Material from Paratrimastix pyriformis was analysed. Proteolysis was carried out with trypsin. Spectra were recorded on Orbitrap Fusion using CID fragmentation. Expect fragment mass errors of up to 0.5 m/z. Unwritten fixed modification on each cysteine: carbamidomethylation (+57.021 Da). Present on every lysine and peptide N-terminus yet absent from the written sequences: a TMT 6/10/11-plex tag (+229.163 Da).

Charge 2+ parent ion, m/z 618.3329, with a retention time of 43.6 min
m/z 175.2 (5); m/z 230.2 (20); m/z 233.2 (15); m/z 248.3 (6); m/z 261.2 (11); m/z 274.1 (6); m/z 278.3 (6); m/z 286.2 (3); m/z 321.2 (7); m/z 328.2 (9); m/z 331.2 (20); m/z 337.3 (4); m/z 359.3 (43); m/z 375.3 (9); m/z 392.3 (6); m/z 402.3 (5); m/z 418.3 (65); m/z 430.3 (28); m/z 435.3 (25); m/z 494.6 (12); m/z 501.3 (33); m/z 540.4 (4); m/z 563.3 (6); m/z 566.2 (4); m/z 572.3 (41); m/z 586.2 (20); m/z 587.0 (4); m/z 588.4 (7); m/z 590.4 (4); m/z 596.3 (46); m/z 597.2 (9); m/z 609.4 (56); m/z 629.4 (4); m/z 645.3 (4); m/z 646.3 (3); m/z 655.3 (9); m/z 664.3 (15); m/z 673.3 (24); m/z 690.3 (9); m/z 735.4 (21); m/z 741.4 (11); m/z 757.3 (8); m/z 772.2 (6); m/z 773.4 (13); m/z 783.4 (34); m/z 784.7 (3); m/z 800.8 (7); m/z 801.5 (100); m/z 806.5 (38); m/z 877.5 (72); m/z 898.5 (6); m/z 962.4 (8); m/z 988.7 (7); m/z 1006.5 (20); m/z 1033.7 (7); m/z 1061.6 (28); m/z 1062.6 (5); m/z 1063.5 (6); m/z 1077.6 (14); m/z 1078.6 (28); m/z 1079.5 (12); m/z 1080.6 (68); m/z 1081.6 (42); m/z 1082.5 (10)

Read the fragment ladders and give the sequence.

From precursor m/z 618.3329 and charge 2+, the neutral mass comes to 1234.651 Da.

The y ions, taken from the C-terminus, build up from water plus a proton (19.018):
y1 175.2: +156.2 = R
y3 435.3: +260.1 = a gap that fits E + M, or F + L/I, or L/I + M(+15.99), or P + Y (order open)
y4 563.3: +128.0 = Q
y5 664.3: +101.0 = T
y6 735.4: +71.1 = A
y7 806.5: +71.1 = A
y8 877.5: +71.0 = A
Last y -> MH+ (whole peptide): 358.2 = E with the terminal +229.16

b ladder from the N-terminus, baseline proton = 1.007:
b1 359.3: +358.3 = E with the terminal +229.16
b2 430.3: +71.0 = A
b3 501.3: +71.0 = A
b4 572.3: +71.0 = A
b5 673.3: +101.0 = T
b6 801.5: +128.2 = Q
b7 898.5: +97.0 = P
b8 1061.6: +163.1 = Y
Between the last b ion and the whole peptide (MH+ - H2O): 156.0 = R

The peptide that matches is EAAATQPYR, with a calculated mass of 1234.651 Da.

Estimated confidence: 0.99
What each peak is:
* 175.2 = y(1)
* 321.2 = y(2)-NH3
* 331.2 = a(1)
* 359.3 = b(1)
* 402.3 = a(2)
* 418.3 = y(3)-NH3
* 430.3 = b(2)
* 435.3 = y(3)
* 501.3 = b(3)
* 563.3 = y(4)
* 572.3 = b(4)
* 609.4 = precursor-H2O++
* 664.3 = y(5)
* 673.3 = b(5)
* 735.4 = y(6)
* 773.4 = a(6)
* 783.4 = b(6)-H2O
* 801.5 = b(6)
* 806.5 = y(7)
* 877.5 = y(8)
* 898.5 = b(7)
* 1061.6 = b(8)
* 1062.6 = b(8) iso1